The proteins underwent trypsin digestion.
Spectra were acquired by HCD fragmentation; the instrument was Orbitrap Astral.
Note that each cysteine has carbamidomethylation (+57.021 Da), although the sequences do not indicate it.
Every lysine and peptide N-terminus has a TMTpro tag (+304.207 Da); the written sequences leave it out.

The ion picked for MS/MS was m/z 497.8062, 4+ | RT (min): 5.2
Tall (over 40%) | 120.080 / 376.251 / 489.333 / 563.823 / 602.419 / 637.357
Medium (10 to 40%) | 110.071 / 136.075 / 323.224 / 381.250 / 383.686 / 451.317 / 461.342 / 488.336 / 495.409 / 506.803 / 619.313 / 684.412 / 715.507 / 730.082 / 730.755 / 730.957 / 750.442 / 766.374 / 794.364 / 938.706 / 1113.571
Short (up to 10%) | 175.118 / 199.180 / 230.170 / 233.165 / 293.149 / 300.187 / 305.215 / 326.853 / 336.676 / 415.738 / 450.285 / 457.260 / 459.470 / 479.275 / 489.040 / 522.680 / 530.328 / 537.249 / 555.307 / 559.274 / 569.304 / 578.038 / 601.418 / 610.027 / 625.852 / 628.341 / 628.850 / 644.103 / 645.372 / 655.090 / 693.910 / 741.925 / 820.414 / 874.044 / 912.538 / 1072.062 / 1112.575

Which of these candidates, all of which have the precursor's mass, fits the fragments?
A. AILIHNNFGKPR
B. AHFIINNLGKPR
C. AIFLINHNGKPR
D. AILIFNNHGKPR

AILIFNNHGKPR, labeled D.

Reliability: high
Interpreted peaks: y1 +R = 175.118 | y4²⁺ +GKP = 381.250 | y5³⁺ +H = 300.187 | y6²⁺ +N = 506.803 | y7²⁺ +N = 563.823 | y8²⁺ +F = 637.357 | y10²⁺ +LI = 750.442 | b1 +A = 376.251 | b2 +I = 489.333 | b3 +L = 602.419 | b4 +I = 715.507 | y7-NH3²⁺ = 555.307 | y8-NH3²⁺ = 628.850 | y10-NH3²⁺ = 741.925 | a2 = 461.342 | Imm-H = 110.071 | Imm-F = 120.080 | cleaved tag = 305.215